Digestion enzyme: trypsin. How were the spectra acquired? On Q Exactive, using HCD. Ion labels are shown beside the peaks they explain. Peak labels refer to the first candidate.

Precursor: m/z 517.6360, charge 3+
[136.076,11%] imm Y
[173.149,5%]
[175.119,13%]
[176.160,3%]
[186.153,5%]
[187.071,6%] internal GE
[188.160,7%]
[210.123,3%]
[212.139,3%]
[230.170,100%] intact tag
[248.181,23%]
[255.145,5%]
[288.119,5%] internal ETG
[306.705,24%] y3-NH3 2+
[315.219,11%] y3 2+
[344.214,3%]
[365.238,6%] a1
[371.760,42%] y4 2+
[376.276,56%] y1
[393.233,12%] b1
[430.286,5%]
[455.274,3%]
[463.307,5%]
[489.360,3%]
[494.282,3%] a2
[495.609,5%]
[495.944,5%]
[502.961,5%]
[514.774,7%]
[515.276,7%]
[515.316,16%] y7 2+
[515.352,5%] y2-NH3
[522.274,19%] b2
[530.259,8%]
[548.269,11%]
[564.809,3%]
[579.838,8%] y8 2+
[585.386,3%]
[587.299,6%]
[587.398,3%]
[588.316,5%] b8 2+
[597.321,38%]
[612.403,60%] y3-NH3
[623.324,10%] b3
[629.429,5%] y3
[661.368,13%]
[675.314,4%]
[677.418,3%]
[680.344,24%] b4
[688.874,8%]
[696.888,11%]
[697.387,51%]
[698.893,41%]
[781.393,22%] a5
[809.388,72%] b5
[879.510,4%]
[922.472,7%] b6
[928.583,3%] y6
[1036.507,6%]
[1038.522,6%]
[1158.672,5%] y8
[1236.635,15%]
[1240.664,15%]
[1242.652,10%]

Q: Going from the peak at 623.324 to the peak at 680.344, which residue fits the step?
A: The gap equals 57.020 and corresponds to glycine (G), which has a residue mass of 57.021.

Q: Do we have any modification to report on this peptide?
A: Yes, as follows: a TMT 6/10/11-plex tag on the N-terminus and a TMT 6/10/11-plex tag on K9.

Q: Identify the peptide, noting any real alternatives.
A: (+229.16)-YETGEIPRK(+229.16)
Confidence: very high